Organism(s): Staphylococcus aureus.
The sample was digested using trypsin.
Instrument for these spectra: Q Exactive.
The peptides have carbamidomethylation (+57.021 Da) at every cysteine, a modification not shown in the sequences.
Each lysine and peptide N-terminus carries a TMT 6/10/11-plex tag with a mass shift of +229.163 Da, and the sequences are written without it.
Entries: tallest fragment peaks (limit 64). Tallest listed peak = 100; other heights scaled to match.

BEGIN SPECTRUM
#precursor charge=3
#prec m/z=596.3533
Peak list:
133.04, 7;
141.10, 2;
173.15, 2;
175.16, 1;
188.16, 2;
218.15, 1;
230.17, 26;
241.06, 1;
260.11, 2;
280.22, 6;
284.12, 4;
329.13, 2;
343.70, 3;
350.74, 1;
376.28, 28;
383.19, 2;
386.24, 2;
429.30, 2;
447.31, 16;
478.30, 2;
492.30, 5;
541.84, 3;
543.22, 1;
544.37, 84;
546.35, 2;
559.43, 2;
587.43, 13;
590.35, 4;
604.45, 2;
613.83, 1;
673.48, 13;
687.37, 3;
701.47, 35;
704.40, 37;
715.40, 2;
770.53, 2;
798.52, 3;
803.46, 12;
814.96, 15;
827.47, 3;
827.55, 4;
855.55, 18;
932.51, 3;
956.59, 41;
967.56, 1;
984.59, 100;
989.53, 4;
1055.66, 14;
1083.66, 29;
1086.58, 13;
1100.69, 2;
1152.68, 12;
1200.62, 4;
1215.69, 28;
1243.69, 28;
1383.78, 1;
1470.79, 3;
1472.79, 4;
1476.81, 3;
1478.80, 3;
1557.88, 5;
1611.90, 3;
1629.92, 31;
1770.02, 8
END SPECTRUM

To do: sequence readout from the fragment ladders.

Precursor neutral mass is 1786.038 Da (m/z 596.3533, charge state 3+).

The y ions, taken from the C-terminus, build up from water plus a proton (19.018):
y1 376.28: +357.26 = K(+229.16)
y2 447.31: +71.03 = A
y3 544.37: +97.06 = P
y4 704.40: +160.03 = C(+57.02)
y5 803.46: +99.06 = V
y6 932.51: +129.05 = E
y7 989.53: +57.02 = G
y8 1086.58: +97.05 = P
y9 1200.62: +114.04 = N
Whole peptide (MH+) minus the last y ion: 586.43 = K(+229.16) with the terminal +229.16

From a start of one proton (1.007), the b ions read from the N-terminal end:
b1 587.43: +586.42 = K(+229.16) with the terminal +229.16
b2 701.47: +114.04 = N
b3 798.52: +97.05 = P
b4 855.55: +57.03 = G
b5 984.59: +129.04 = E
b6 1083.66: +99.07 = V
b7 1243.69: +160.03 = C(+57.02)
From the last b ion to the whole peptide (MH+ - H2O): 525.34 = a stretch that the mass alone does not identify

Peptide matched to the spectrum: KNPGEVCPAK, computed mass 1786.038 Da.

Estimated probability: 0.99
Fragment annotation: 376.28 is y1; 447.31 is y2; 544.37 is y3; 704.40 is y4; 803.46 is y5; 932.51 is y6; 989.53 is y7; 1086.58 is y8; 1200.62 is y9; 587.43 is b1; 701.47 is b2; 798.52 is b3; 855.55 is b4; 984.59 is b5; 1083.66 is b6; 1243.69 is b7; 429.30 is y2-18; 687.37 is y4-17; 967.56 is b5-17; 613.83 is b7-17^2; 559.43 is a1; 673.48 is a2; 770.53 is a3; 827.55 is a4; 956.59 is a5; 1055.66 is a6; 1215.69 is a7; 590.35 is parent-18^3; 260.11 is internal-VC; 284.12 is internal-PGE; 329.13 is internal-CPA; 383.19 is internal-PGEV; 543.22 is internal-PGEVC; 133.04 is C(cam) immonium; 230.17 is intact tag